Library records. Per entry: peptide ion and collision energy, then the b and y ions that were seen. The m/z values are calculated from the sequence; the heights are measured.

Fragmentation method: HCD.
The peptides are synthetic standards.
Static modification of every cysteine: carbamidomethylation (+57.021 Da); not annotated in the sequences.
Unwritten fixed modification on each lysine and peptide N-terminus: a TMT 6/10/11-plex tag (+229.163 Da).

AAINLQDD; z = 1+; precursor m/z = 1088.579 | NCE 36
productMz=301.2073 | RelativeIntensity=34 | id=b1
productMz=372.2444 | RelativeIntensity=81 | id=b2
productMz=377.1303 | RelativeIntensity=4 | id=y3
productMz=485.3285 | RelativeIntensity=77 | id=b3
productMz=490.2144 | RelativeIntensity=2 | id=y4
productMz=599.3714 | RelativeIntensity=100 | id=b4
productMz=604.2573 | RelativeIntensity=1 | id=y5
productMz=712.4555 | RelativeIntensity=59 | id=b5
productMz=788.3785 | RelativeIntensity=1 | id=y7
productMz=840.5141 | RelativeIntensity=41 | id=b6
productMz=955.5410 | RelativeIntensity=52 | id=b7

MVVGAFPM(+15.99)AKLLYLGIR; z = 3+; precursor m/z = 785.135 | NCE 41
productMz=175.1190 | RelativeIntensity=37 | id=y1
productMz=288.2030 | RelativeIntensity=4 | id=y2
productMz=345.2245 | RelativeIntensity=9 | id=y3
productMz=361.2107 | RelativeIntensity=81 | id=b1
productMz=458.3085 | RelativeIntensity=12 | id=y4
productMz=460.2791 | RelativeIntensity=79 | id=b2
productMz=559.3475 | RelativeIntensity=40 | id=b3
productMz=602.9026 | RelativeIntensity=6 | id=y8^2
productMz=616.3690 | RelativeIntensity=56 | id=b4
productMz=621.3719 | RelativeIntensity=17 | id=y5
productMz=638.4211 | RelativeIntensity=15 | id=y9^2
productMz=687.4061 | RelativeIntensity=100 | id=b5
productMz=734.4559 | RelativeIntensity=20 | id=y6
productMz=753.9325 | RelativeIntensity=5 | id=b10^2
productMz=760.4652 | RelativeIntensity=6 | id=y11^2
productMz=810.4745 | RelativeIntensity=3 | id=b11^2
productMz=834.4745 | RelativeIntensity=62 | id=b6
productMz=847.5400 | RelativeIntensity=22 | id=y7
productMz=867.0165 | RelativeIntensity=4 | id=b12^2
productMz=1204.7979 | RelativeIntensity=9 | id=y8
productMz=1275.8350 | RelativeIntensity=11 | id=y9
productMz=1519.9232 | RelativeIntensity=4 | id=y11

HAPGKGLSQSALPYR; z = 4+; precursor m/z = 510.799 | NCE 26
productMz=435.2350 | RelativeIntensity=100 | id=y3
productMz=445.6030 | RelativeIntensity=33 | id=b9^3
productMz=474.6137 | RelativeIntensity=33 | id=b10^3
productMz=498.2927 | RelativeIntensity=67 | id=b11^3
productMz=548.3191 | RelativeIntensity=33 | id=y4
productMz=560.3556 | RelativeIntensity=33 | id=b7^2
productMz=619.3562 | RelativeIntensity=33 | id=y5
productMz=706.3882 | RelativeIntensity=33 | id=y6

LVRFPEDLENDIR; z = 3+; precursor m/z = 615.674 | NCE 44
productMz=175.1190 | RelativeIntensity=35 | id=y1
productMz=288.2030 | RelativeIntensity=100 | id=y2
productMz=299.7155 | RelativeIntensity=11 | id=b3^2
productMz=343.2543 | RelativeIntensity=12 | id=b1
productMz=442.3227 | RelativeIntensity=7 | id=b2
productMz=486.2974 | RelativeIntensity=4 | id=b6^2
productMz=517.2729 | RelativeIntensity=3 | id=y4
productMz=543.8109 | RelativeIntensity=27 | id=b7^2
productMz=598.4238 | RelativeIntensity=1 | id=b3
productMz=600.3529 | RelativeIntensity=3 | id=b8^2
productMz=646.3155 | RelativeIntensity=2 | id=y5
productMz=664.8742 | RelativeIntensity=5 | id=b9^2
productMz=721.8957 | RelativeIntensity=3 | id=b10^2
productMz=759.3995 | RelativeIntensity=6 | id=y6
productMz=779.4092 | RelativeIntensity=5 | id=b11^2
productMz=874.4265 | RelativeIntensity=2 | id=y7
productMz=1003.4691 | RelativeIntensity=1 | id=y8
productMz=1086.6145 | RelativeIntensity=2 | id=b7
productMz=1100.5219 | RelativeIntensity=3 | id=y9

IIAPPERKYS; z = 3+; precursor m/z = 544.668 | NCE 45
productMz=106.0499 | RelativeIntensity=2 | id=y1
productMz=269.1132 | RelativeIntensity=3 | id=y2
productMz=343.2543 | RelativeIntensity=73 | id=b1
productMz=391.7397 | RelativeIntensity=8 | id=y4^2
productMz=456.3383 | RelativeIntensity=75 | id=b2
productMz=503.8160 | RelativeIntensity=4 | id=b7^2
productMz=504.7874 | RelativeIntensity=2 | id=y6^2
productMz=527.3754 | RelativeIntensity=100 | id=b3
productMz=553.3138 | RelativeIntensity=20 | id=y7^2
productMz=588.8323 | RelativeIntensity=9 | id=y8^2
productMz=626.3711 | RelativeIntensity=14 | id=y3
productMz=645.3744 | RelativeIntensity=9 | id=y9^2
productMz=782.4722 | RelativeIntensity=2 | id=y4
productMz=850.5236 | RelativeIntensity=2 | id=b6
productMz=1008.5676 | RelativeIntensity=4 | id=y6
productMz=1105.6204 | RelativeIntensity=10 | id=y7
productMz=1176.6575 | RelativeIntensity=5 | id=y8
productMz=1289.7415 | RelativeIntensity=2 | id=y9

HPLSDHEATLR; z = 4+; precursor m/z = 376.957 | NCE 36
productMz=175.1190 | RelativeIntensity=44 | id=y1
productMz=184.1182 | RelativeIntensity=11 | id=b1^2
productMz=232.6446 | RelativeIntensity=2 | id=b2^2
productMz=288.2030 | RelativeIntensity=12 | id=y2
productMz=289.1866 | RelativeIntensity=2 | id=b3^2
productMz=306.1661 | RelativeIntensity=1 | id=b6^3
productMz=332.7026 | RelativeIntensity=3 | id=b4^2
productMz=363.6983 | RelativeIntensity=18 | id=y6^2
productMz=367.2291 | RelativeIntensity=100 | id=b1
productMz=389.2507 | RelativeIntensity=26 | id=y3
productMz=390.2161 | RelativeIntensity=10 | id=b5^2
productMz=421.2118 | RelativeIntensity=3 | id=y7^2
productMz=458.7455 | RelativeIntensity=2 | id=b6^2
productMz=460.2878 | RelativeIntensity=64 | id=y4
productMz=464.2819 | RelativeIntensity=3 | id=b2
productMz=464.7278 | RelativeIntensity=8 | id=y8^2
productMz=521.2698 | RelativeIntensity=2 | id=y9^2
productMz=523.2668 | RelativeIntensity=2 | id=b7^2
productMz=577.3660 | RelativeIntensity=5 | id=b3
productMz=589.3304 | RelativeIntensity=53 | id=y5
productMz=664.3979 | RelativeIntensity=3 | id=b4
productMz=726.3893 | RelativeIntensity=18 | id=y6
productMz=779.4249 | RelativeIntensity=22 | id=b5
productMz=841.4163 | RelativeIntensity=4 | id=y7
productMz=928.4483 | RelativeIntensity=9 | id=y8
productMz=1041.5323 | RelativeIntensity=2 | id=y9

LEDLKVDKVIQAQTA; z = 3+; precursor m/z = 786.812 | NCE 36
productMz=191.1026 | RelativeIntensity=29 | id=y2
productMz=319.1612 | RelativeIntensity=8 | id=y3
productMz=343.2543 | RelativeIntensity=78 | id=b1
productMz=472.2969 | RelativeIntensity=12 | id=b2
productMz=518.2569 | RelativeIntensity=4 | id=y5
productMz=529.3365 | RelativeIntensity=18 | id=b5^2
productMz=578.8707 | RelativeIntensity=10 | id=b6^2
productMz=587.3238 | RelativeIntensity=92 | id=b3
productMz=636.3842 | RelativeIntensity=100 | id=b7^2
productMz=700.4079 | RelativeIntensity=6 | id=b4
productMz=815.0131 | RelativeIntensity=24 | id=b8^2
productMz=864.5474 | RelativeIntensity=41 | id=b9^2
productMz=886.5559 | RelativeIntensity=33 | id=y12^2
productMz=921.0894 | RelativeIntensity=27 | id=b10^2
productMz=944.0694 | RelativeIntensity=10 | id=y13^2
productMz=985.1187 | RelativeIntensity=33 | id=b11^2
productMz=1008.5907 | RelativeIntensity=8 | id=y14^2
productMz=1020.6372 | RelativeIntensity=20 | id=b12^2
productMz=1084.6665 | RelativeIntensity=12 | id=b13^2
productMz=1087.6672 | RelativeIntensity=24 | id=y8
productMz=1202.6942 | RelativeIntensity=4 | id=y9
productMz=1271.7611 | RelativeIntensity=10 | id=b7

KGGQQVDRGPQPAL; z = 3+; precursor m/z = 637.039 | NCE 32
productMz=300.1918 | RelativeIntensity=100 | id=y3
productMz=586.3454 | RelativeIntensity=67 | id=b7^2
productMz=805.4623 | RelativeIntensity=67 | id=b11^2